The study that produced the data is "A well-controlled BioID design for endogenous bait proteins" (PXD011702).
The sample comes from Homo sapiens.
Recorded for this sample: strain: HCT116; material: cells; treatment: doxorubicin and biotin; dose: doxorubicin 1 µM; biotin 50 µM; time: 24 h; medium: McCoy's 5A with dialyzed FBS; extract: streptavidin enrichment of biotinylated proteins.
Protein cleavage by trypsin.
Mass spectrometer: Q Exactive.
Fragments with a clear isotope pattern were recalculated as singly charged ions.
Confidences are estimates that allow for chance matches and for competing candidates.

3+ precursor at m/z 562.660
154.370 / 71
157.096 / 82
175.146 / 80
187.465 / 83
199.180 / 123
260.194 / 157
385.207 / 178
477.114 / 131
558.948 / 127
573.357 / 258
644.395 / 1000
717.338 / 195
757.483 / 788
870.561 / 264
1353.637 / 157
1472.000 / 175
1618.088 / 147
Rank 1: VGDGTTSVVIIAAELLK 90%
Explained intensity: 73% | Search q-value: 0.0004 | Protein match: T-complex protein 1 subunit alpha (TCP1, P17987) | Location: 86-102 | Residues the ladder does not order: V1-G2, D3-V8, A13-L15, L16-K17
What each peak is: 157.10 (b2), 260.19 (y2), 385.21 (int. IAAE), 573.36 (y5), 644.40 (y6), 717.34 (b8), 757.48 (y7), 870.56 (y8)